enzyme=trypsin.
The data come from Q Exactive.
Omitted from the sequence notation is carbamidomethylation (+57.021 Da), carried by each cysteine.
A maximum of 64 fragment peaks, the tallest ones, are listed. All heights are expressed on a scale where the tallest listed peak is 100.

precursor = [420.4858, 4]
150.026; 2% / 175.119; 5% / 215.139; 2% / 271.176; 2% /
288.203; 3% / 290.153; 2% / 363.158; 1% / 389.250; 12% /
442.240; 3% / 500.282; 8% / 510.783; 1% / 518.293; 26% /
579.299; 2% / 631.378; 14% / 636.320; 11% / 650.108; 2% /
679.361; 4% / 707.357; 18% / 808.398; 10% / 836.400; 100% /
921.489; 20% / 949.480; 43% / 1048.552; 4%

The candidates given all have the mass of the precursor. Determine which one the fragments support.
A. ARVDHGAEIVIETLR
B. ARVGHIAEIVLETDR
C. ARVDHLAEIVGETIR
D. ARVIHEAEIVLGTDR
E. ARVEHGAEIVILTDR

Choice A (ARVDHGAEIVIETLR).

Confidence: confident, 99%
Fragment matches: 836.40 = b8; 949.48 = b9; 518.29 = y4; 921.49 = a9; 707.36 = b7; 631.38 = y5; 389.25 = y3; 636.32 = b6; 500.28 = y4-H2O; 175.12 = y1; 679.36 = a7; 1048.55 = b10; 442.24 = b4; 288.20 = y2; 579.30 = b5; 215.14 = internal TL; 290.15 = b5^2+; 271.18 = y2-NH3